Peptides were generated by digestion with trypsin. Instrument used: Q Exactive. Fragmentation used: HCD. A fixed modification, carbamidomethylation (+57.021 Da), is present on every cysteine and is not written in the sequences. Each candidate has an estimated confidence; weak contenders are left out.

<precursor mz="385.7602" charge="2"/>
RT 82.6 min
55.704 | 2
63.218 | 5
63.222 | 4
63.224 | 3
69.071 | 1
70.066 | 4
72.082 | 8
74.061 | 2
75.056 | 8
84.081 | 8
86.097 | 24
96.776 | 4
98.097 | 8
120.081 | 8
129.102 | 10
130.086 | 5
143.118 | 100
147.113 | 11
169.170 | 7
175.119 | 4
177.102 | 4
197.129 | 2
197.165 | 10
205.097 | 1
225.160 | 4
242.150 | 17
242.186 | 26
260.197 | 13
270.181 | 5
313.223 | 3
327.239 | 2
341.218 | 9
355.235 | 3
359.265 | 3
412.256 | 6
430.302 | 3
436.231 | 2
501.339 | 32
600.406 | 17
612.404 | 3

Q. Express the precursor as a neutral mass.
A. 769.506 Da [(m/z − 1.00728) × 2].

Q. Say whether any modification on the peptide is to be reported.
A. No, none.

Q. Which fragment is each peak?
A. 147.113 [y1 +K] | 359.265 [y3 +LV] | 430.302 [y4 +A] | 501.339 [y5 +A] | 600.406 [y6 +V] | 270.181 [b3 +AVV] | 341.218 [b4 +A] | 412.256 [b5 +A] | 129.102 [y1-H2O] | 130.086 [y1-NH3] | 143.118 [a2] | 242.186 [a3] | 313.223 [a4] | 242.150 [internal VAA] | 355.235 [internal VAAL] | 72.082 [imm V] | 84.081 [imm K-NH3] | 86.097 [imm L/I]

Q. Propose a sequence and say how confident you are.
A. AVVAALVK
Confidence in the match: 95%

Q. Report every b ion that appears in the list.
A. b3, b4 and b5.